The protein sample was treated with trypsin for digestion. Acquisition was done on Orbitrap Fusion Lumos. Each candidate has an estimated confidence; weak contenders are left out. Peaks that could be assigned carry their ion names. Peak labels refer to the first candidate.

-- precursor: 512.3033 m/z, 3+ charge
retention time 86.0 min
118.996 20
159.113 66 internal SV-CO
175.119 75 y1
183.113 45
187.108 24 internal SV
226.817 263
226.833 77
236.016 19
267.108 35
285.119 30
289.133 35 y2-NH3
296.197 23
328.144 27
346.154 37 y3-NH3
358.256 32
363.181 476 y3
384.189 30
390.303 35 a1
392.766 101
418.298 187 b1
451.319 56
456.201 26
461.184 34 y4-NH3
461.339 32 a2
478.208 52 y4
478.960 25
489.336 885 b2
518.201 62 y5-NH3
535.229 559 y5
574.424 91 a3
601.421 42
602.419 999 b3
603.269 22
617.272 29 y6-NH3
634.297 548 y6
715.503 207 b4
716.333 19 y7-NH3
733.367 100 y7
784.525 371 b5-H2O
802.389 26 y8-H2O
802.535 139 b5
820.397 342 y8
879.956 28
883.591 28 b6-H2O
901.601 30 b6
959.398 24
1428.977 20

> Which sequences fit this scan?
[TMTpro]-LAIISVVGDGMR
ID confidence: firm

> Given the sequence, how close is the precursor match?
Calculation gives m/z 512.3031, hence an error of +0.5 ppm.

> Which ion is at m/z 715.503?
m/z: 715.503 | Ion: b4 | Description: the first 4 residues (LAII), charge 1+

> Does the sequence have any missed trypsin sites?
None.

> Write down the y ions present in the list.
y1, y3, y4, y5, y6, y7 and y8.